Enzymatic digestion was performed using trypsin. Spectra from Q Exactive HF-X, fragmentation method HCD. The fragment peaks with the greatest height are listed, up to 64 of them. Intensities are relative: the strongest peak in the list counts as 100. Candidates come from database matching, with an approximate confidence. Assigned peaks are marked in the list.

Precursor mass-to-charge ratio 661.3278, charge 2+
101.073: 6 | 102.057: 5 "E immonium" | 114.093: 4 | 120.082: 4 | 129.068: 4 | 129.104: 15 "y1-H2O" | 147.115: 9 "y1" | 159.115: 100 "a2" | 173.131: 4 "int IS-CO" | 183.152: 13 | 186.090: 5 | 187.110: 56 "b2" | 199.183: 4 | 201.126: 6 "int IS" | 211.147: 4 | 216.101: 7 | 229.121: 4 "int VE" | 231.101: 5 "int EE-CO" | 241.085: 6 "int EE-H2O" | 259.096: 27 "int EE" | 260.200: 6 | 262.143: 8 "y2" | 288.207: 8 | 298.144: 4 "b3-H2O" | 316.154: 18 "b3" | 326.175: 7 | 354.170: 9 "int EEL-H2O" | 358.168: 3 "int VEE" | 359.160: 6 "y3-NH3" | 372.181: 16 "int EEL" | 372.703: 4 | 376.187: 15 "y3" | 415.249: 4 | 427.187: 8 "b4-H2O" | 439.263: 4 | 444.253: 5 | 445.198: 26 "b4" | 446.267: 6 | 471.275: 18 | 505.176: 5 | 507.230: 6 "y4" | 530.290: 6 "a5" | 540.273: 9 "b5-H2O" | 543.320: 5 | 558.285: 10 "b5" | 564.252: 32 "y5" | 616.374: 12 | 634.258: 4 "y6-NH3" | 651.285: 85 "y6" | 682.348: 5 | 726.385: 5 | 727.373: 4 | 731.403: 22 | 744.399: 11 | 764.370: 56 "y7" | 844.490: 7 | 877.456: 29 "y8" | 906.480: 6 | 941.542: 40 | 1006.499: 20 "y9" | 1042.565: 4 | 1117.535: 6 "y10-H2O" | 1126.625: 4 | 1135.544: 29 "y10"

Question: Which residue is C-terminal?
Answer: Lysine (K)

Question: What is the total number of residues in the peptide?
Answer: 12 residues in total.

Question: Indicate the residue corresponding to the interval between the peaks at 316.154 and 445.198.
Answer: The separation is 129.044, consistent with glutamate (E) at residue mass 129.043.

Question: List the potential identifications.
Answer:
* SVEELISGMNDK (0.99)

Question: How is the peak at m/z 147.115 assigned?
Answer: Identity of m/z 147.115: y1 - the last residue (K), charge 1+.

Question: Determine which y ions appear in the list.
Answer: y1, y2, y3, y4, y5, y6, y7, y8, y9 and y10.

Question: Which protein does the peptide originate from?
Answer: ATP-dependent DNA helicase (pcrA, A0AB35FZY1, Leuconostoc gelidum), residues 2 to 13; it is shared, with other genes numbering 2.

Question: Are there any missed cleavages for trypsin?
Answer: No.